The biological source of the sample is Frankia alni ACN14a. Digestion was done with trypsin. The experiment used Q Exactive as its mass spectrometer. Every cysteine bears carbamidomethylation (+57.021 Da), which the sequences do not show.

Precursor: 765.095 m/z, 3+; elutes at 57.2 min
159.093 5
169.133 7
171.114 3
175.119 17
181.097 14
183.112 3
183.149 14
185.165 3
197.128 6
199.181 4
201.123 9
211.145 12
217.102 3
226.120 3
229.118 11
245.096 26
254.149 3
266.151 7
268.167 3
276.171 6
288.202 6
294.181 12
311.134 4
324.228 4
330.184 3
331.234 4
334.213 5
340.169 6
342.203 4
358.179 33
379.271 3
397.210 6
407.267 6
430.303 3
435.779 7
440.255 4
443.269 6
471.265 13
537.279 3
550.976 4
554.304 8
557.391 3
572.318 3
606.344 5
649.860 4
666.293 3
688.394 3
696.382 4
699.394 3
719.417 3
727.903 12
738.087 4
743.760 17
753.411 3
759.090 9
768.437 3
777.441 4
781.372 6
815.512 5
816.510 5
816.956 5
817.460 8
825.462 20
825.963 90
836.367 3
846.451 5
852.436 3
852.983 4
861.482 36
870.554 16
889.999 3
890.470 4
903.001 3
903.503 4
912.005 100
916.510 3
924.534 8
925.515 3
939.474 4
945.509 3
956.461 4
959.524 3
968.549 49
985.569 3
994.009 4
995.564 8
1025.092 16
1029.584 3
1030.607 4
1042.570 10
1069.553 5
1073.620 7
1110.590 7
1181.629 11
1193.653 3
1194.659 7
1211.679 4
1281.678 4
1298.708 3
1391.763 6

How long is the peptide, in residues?
It contains 21 residues.

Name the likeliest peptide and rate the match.
1) M(ox)PLITAPVGVSPEDALELLRR - good, 90%

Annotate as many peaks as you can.
  912.01 y17++
  825.96 y15++
  968.55 y18++
  861.48 y16++
  358.18 b3
  245.10 b2
  175.12 y1
  743.76 parent-CH4SO+++
  1025.09 y19++
  870.55 y7
  181.10 b2-CH4SO
  183.15 internal PL-CO
  471.27 b4
  294.18 b3-CH4SO
  727.90 y13++
  211.15 internal PL
  759.09 parent-H2O+++
  554.30 b5-H2O
  995.56 b10
  817.46 y15-NH3++
  1194.66 y10-NH3
  169.13 internal PV-CO
  435.78 y7++
  1073.62 y20++
  340.17 b3-H2O
  443.27 a4
  197.13 internal PV
  407.27 b4-CH4SO
  606.34 y10++
  816.96 y15-H2O++
  777.44 y14++
  649.86 y11++
  440.26 internal PVGVS
  1281.68 y11-NH3
  324.23 internal PLI
  903.50 y17-NH3++
  1211.68 y10
  217.10 a2
  699.39 y12++
  768.44 y14-H2O++
  557.39 y4
  330.18 a3
  1298.71 y11
  572.32 b5
  254.15 internal PVG
  985.57 y8
  903.00 y17-H2O++
  1193.65 y10-H2O
  268.17 internal APV

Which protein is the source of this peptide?
Inosine-5'-monophosphate dehydrogenase (guaB, Q0RRL5), residues 166 to 186.

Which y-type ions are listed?
y1, y4, y7, y8, y10, y11, y12, y13, y14, y15, y16, y17, y18, y19 and y20.

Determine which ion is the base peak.
m/z 912.005 represents y17++, namely the last 17 residues (TAPVGVSPEDALELLRR), charge 2+.